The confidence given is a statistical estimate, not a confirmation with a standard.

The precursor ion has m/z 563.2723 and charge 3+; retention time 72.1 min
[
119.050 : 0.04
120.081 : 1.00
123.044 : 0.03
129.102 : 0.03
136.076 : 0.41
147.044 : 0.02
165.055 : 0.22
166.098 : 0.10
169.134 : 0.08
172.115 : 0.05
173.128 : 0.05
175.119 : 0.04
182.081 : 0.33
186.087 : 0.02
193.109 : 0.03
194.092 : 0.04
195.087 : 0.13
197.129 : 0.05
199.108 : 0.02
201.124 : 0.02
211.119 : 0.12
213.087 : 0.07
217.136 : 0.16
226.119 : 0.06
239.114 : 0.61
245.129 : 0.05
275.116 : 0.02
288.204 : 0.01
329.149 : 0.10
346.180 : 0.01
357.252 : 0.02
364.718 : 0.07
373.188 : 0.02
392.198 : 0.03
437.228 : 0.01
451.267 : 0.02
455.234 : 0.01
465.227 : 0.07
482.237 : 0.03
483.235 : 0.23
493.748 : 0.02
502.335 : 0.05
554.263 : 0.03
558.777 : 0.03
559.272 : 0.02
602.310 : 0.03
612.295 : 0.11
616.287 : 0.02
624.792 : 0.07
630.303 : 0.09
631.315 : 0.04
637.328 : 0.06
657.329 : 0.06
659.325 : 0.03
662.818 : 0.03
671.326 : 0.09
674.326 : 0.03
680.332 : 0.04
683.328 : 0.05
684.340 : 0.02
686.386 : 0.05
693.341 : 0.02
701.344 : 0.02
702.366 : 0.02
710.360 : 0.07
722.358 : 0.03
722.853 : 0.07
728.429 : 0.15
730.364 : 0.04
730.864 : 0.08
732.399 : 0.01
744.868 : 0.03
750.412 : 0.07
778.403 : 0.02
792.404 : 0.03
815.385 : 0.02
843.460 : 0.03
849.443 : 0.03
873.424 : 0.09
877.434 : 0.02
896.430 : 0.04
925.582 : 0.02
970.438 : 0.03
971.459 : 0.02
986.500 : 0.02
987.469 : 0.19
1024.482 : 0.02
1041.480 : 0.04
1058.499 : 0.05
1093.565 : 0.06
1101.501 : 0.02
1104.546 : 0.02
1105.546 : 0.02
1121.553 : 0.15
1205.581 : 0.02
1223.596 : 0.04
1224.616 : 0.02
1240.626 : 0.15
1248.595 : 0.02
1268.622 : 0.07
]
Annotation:
- y1 +Y, 182.081
- y2 +F, 329.149
- y4 +PQ, 554.263
- y5 +R, 710.360
- y6 +Y, 873.424
- y7 +N, 987.469
- y8 +A, 1058.499
- y9 +F, 1205.581
- b2 +HT, 239.114
- b4 +PF, 483.235
- b5 +F, 630.303
- b6 +A, 701.344
- b7 +N, 815.385
- b11++, 680.332
- y5-NH3, 693.341
- y7-NH3, 970.438
- y8-NH3, 1041.480
- b4-H2O, 465.227
- b5-H2O, 612.295
- b6-H2O, 683.328
- b9-H2O++, 558.777
- b11-H2O++, 671.326
- b12-H2O++, 744.868
- a2, 211.119
- a5, 602.310
- int AN, 186.087
- int TP, 199.108
- int PQ, 226.119
- int PF, 245.129
- int PQF, 373.188
- int PFF, 392.198
- immonium F, 120.081
- immonium Y, 136.076
Peptide call: HTPFFANYRPQFY
Match probability: 0.99
Mods: none
Molecular formula: C83H106N20O19
Calculated mass: 1686.7943 Da
Precursor mass error: +0.4 ppm
Share of listed intensity explained: 57%
Bond coverage: 9 of 12
Species: Paracoccus denitrificans
Observed mass: 1686.795 Da

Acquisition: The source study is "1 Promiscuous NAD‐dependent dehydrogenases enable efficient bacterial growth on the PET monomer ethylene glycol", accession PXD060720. Source organism: Paracoccus denitrificans SD1. Sample conditions: material: cells. Proteolytic enzyme: trypsin. Spectra were acquired by HCD fragmentation; the instrument was Orbitrap Exploris 480.